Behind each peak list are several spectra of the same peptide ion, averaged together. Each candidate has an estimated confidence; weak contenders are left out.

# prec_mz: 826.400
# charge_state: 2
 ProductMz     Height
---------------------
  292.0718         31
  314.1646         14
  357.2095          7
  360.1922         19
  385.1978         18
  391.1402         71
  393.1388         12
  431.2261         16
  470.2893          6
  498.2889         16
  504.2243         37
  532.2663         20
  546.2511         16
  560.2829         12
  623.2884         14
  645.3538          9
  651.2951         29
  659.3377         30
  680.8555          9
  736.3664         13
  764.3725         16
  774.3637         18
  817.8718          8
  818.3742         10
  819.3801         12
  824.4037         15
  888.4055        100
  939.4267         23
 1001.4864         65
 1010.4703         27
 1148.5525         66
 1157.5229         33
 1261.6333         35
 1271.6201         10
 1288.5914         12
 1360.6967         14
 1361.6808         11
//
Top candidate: MC(+57.02)VLFINDLDAGAGR (confidence 99%)
Molecular formula: C70H114N20O22S2
Backbone bonds with an ion: 10 of 14
Order not fixed by the main ion series: M1-C2, G12-R15
Marked peaks: y4 (360.19), y5 (431.23), y6 (546.25), y7 (659.34), y8 (774.36), y9 (888.41), y10 (1001.49), y11 (1148.55), y12 (1261.63), y13 (1360.70), y13(2+) (680.86), b2 (292.07), b3 (391.14), b4 (504.22), b5 (651.30), b6 (764.37), a5 (623.29), prec-NH3(2+) (817.87), prec-NH3(2+) isotope (818.37), y13 isotope (1361.68)

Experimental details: In terms of species, the sample is from Zea mays. How were the ions fragmented? By CID.